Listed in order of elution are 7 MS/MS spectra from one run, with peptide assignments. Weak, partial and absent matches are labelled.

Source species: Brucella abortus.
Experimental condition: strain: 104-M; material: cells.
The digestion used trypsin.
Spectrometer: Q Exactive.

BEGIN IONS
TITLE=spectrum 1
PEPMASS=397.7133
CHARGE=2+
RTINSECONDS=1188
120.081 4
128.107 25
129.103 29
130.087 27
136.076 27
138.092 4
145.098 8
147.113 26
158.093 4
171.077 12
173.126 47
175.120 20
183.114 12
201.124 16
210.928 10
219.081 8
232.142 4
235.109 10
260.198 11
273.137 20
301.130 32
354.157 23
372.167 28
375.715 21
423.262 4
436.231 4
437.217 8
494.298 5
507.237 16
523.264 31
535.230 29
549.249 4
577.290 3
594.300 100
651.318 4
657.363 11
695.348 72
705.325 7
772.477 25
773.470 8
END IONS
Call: VTASNFR
Certainty: 99%
Modifications: none
Monoisotopic mass: 793.4083 Da
Share of listed intensity explained: 41%
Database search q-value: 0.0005
Residues whose order the peaks leave open: N5-F6
Interpreted peaks:
- y5, 594.300
- y6, 695.348
- a2, 173.126
- y4, 523.264
- y1, 175.120
- b2, 201.124
- b2-H2O, 183.114
- y1-NH3, 158.093
- imm F, 120.081
- y3, 436.231

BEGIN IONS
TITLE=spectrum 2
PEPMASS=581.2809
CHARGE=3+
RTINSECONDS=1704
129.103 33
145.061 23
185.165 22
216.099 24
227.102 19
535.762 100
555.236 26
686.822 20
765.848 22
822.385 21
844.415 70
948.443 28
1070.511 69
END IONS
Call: QELSDVPEGPEREEK
Certainty: 60%
Interpreted peaks:
- y9^2, 535.762
- y7, 844.415
- y9, 1070.511
- y1-H2O, 129.103
- b5-H2O, 555.236
- internal PE, 227.102

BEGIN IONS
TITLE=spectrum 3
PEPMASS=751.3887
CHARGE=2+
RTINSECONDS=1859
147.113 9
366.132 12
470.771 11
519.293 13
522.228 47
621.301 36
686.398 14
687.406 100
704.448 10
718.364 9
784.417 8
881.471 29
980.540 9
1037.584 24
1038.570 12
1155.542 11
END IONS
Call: RSYDVPPPGGESLK
Certainty: 90%
Modifications: none
Monoisotopic mass: 1500.7573 Da
Share of listed intensity explained: 48%
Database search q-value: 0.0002
Residues whose order the peaks leave open: R1-D4, P7-E11, S12-L13
Interpreted peaks:
- b4, 522.228
- b5, 621.301
- y9, 881.471
- internal SYD, 366.132
- b11, 1155.542
- y10, 980.540
- b6, 718.364
- y1, 147.113
- y8, 784.417

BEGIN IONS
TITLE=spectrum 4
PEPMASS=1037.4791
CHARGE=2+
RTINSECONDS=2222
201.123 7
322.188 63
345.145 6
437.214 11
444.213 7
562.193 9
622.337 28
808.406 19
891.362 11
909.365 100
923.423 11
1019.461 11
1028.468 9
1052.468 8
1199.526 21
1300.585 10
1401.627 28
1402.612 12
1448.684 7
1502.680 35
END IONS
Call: VTDQQTTTFEDADGKDFR
Certainty: 99%
Modifications: none
Monoisotopic mass: 2072.9287 Da
Share of listed intensity explained: 62%
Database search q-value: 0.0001
Residues whose order the peaks leave open: V1-T2, D3-Q4, A12-D13, G14-K15, F17-R18
Interpreted peaks:
- y2, 322.188
- y13, 1502.680
- y12, 1401.627
- y5, 622.337
- y10, 1199.526
- y7, 808.406
- y8, 923.423
- y3, 437.214
- y11, 1300.585
- precursor-H2O^2, 1028.468
- y9, 1052.468
- b4, 444.213
- b2, 201.123

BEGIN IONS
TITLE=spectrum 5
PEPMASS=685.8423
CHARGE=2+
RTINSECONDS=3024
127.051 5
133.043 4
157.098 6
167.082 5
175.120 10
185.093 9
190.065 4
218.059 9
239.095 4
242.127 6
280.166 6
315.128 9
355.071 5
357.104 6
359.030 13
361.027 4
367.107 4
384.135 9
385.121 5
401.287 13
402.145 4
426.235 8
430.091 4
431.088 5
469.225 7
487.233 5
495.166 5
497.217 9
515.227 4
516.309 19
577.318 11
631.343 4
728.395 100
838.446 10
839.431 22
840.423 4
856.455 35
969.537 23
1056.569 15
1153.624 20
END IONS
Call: C(cam)GPSLQPDDLIR
Certainty: 99%
Modifications: carbamidomethylation on C1
Monoisotopic mass: 1369.6660 Da
Share of listed intensity explained: 75%
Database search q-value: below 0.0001
Residues whose order the peaks leave open: C1-G2
Interpreted peaks:
- y6, 728.395
- y7, 856.455
- y8, 969.537
- y7-NH3, 839.431
- y10, 1153.624
- y9, 1056.569
- y3, 401.287
- y10^2, 577.318
- y1, 175.120
- y7-H2O, 838.446
- b2, 218.059
- b4-H2O, 384.135
- b5-H2O, 497.217
- internal PS, 185.093
- internal PSLQ, 426.235
- internal PS-CO, 157.098
- internal PS-H2O, 167.082
- a5, 487.233
- b4, 402.145
- b5, 515.227
- y5, 631.343
- a2, 190.065
- a1, 133.043

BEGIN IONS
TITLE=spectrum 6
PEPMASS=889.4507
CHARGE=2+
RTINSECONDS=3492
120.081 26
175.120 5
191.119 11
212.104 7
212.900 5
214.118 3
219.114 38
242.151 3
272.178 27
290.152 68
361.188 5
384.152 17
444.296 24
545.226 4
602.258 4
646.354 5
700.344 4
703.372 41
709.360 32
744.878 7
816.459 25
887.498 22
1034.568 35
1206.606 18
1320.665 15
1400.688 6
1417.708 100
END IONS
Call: FAAAPNGDFALGSDGVLR
Certainty: 99%
Modifications: none
Monoisotopic mass: 1776.8795 Da
Share of listed intensity explained: 93%
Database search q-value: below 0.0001
Residues whose order the peaks leave open: F1-A2, G7-D8, S13-D14, G15-L17
Interpreted peaks:
- y14, 1417.708
- b3, 290.152
- y7, 703.372
- b2, 219.114
- y10, 1034.568
- y14^2, 709.360
- imm F, 120.081
- y8, 816.459
- y4, 444.296
- y9, 887.498
- y12, 1206.606
- internal PNGD, 384.152
- y13, 1320.665
- a2, 191.119
- internal PN, 212.104
- y15^2, 744.878
- y14-NH3, 1400.688
- b4, 361.188
- y1, 175.120
- y6, 646.354
- internal PNGDFA, 602.258
- internal ALG, 242.151
- internal AAA, 214.118

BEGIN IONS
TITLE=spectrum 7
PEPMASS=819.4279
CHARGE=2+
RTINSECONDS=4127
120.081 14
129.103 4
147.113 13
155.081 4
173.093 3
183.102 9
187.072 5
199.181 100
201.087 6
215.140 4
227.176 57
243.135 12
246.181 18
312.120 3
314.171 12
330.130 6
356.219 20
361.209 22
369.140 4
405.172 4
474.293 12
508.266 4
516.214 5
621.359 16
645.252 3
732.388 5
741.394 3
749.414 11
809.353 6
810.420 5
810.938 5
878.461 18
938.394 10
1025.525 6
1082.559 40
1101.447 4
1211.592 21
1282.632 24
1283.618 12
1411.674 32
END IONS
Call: LIEAEGFEQFIDVK
Certainty: 99%
Modifications: none
Monoisotopic mass: 1636.8348 Da
Share of listed intensity explained: 87%
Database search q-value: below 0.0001
Residues whose order the peaks leave open: none
Interpreted peaks:
- a2, 199.181
- b2, 227.176
- y9, 1082.559
- y12, 1411.674
- y11, 1282.632
- y3, 361.209
- y10, 1211.592
- b3, 356.219
- y2, 246.181
- y7, 878.461
- y5, 621.359
- imm F, 120.081
- y1, 147.113
- y4, 474.293
- internal IE, 243.135
- internal IEA, 314.171
- y6, 749.414
- internal EA, 201.087
- internal EAE, 330.130
- y8, 1025.525
- precursor-H2O^2, 810.420
- y6-NH3, 732.388
- internal EG, 187.072
- internal IE-CO, 215.140
- y1-H2O, 129.103
- internal EA-CO, 173.093
- internal EAE-H2O, 312.120